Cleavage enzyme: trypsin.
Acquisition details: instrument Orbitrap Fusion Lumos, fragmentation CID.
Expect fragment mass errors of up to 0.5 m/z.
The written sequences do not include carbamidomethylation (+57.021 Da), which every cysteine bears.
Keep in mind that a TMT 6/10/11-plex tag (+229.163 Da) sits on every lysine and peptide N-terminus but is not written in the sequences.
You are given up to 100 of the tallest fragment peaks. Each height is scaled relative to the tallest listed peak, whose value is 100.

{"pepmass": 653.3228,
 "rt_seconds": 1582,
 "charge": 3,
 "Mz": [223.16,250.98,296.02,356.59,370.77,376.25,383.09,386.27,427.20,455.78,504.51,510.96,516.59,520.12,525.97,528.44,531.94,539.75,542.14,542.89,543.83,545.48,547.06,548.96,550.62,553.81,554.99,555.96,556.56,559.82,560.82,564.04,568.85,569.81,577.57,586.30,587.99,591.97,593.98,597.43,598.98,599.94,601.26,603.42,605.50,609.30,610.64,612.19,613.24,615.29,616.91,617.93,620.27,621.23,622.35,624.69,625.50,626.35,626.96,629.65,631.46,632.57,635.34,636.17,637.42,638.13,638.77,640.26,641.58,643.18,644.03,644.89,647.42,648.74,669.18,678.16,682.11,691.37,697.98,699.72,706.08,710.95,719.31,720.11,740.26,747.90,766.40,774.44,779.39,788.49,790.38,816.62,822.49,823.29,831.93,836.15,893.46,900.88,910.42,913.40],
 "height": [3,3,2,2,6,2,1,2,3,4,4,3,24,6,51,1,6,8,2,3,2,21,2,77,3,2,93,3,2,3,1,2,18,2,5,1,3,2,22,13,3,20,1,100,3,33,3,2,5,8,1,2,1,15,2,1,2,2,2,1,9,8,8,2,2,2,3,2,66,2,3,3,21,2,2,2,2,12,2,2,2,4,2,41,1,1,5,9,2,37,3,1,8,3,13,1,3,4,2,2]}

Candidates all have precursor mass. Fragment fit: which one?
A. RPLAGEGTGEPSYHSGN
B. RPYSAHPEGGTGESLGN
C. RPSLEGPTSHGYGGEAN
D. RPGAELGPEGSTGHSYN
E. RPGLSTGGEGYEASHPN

It is D, RPGAELGPEGSTGHSYN. Ion types: b and y; matched: 11 for A, 8 for B, 6 for C, 21 for D and 6 for E.

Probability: 0.99
Fragment matches: 296.02 = y2 +YN, 520.12 = y4 +HS, 678.16 = y6 +TG, 822.49 = y8 +GS, 568.85 = b9(2+), 597.43 = b10(2+) +G, 691.37 = b12(2+) +ST, 720.11 = b13(2+) +G, 788.49 = b14(2+) +H, 525.97 = b14(3+), 831.93 = b15(2+) +S, 554.99 = b15(3+), 893.46 = b7-17, 609.30 = b16(3+) or y12(2+), 647.42 = precursor-18(3+)